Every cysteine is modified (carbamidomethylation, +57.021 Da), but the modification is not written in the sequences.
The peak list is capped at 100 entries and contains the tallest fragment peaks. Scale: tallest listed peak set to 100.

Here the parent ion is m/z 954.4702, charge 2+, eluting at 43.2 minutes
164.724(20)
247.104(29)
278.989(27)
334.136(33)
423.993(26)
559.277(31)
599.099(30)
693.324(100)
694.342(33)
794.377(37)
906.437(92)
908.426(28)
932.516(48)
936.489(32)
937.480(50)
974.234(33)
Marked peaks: 247.104 y2+, 334.136 y3+, 693.324 y6+, 794.377 y7+, 908.426 y8+
Best match: AELNTSLSLANTPVYSNN, probable, 90%
Modified residues: none; Precursor error: -0.7 ppm; Matched intensity: 35%; Bonds covered: 5 of 17; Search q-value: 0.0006; Taxon: Ferrimicrobium acidiphilum; Peptide ends: one end was not made by the enzyme; Stretches of unproven order: A1-A10, P13-Y15

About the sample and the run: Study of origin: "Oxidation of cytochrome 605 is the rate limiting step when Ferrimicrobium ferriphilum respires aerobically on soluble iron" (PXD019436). This sample is of Ferrimicrobium acidiphilum DSM 19497 origin. Sample conditions: strain: DSM 19497; material: cells. Enzymatic digestion was performed using trypsin. Fragmentation: HCD; instrument: Orbitrap Fusion.